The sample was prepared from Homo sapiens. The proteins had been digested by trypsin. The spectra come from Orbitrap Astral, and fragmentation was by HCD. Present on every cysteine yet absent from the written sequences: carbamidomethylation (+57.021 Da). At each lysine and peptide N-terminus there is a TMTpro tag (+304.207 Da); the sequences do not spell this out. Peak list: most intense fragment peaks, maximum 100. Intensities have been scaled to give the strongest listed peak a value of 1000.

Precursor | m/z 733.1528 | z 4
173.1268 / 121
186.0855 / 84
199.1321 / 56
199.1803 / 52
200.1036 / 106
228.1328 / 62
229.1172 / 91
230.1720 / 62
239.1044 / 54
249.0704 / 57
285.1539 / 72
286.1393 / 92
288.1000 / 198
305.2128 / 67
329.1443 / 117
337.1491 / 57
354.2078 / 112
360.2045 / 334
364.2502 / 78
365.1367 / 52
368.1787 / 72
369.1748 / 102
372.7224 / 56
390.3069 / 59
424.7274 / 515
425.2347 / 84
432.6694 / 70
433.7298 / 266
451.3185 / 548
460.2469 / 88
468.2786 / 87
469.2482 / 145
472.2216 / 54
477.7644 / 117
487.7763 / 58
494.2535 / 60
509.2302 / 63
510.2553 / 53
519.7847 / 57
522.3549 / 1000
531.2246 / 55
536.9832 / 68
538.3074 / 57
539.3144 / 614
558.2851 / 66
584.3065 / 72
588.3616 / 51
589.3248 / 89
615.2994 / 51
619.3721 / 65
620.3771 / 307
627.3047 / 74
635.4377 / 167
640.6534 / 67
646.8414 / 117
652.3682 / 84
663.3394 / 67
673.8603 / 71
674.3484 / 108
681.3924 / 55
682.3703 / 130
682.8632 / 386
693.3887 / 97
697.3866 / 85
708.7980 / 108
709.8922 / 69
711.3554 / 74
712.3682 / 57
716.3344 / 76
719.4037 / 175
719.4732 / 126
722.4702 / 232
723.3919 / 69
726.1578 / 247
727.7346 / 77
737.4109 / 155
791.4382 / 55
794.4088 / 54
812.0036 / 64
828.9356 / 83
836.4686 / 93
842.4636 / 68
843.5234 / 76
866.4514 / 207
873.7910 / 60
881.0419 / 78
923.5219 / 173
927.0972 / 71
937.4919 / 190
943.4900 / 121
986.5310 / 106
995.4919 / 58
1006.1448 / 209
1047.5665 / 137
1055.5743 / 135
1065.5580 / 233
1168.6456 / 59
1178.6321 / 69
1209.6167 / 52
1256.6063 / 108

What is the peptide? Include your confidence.
YAPTEAQLNAVDALIDSMSLAK (confidence 99%)

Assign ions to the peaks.
int NAV 285.1539 | int AVD 286.1393 | intact tag 305.2128 | int EAQ 329.1443 | y1 451.3185 | b1 468.2786 | y2 522.3549 | b2 539.3144 | y3 635.4377 | b4-H2O 719.4037 | y4 722.4702 | b4 737.4109 | b5 866.4514 | y6-NH3 923.5219 | b6 937.4919 | y7 1055.5743 | b7 1065.5580 | y8 1168.6456 | b8 1178.6321

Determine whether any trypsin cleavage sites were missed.
None.

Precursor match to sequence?
The mass error is +2.0 ppm, as the calculated m/z is 733.1514.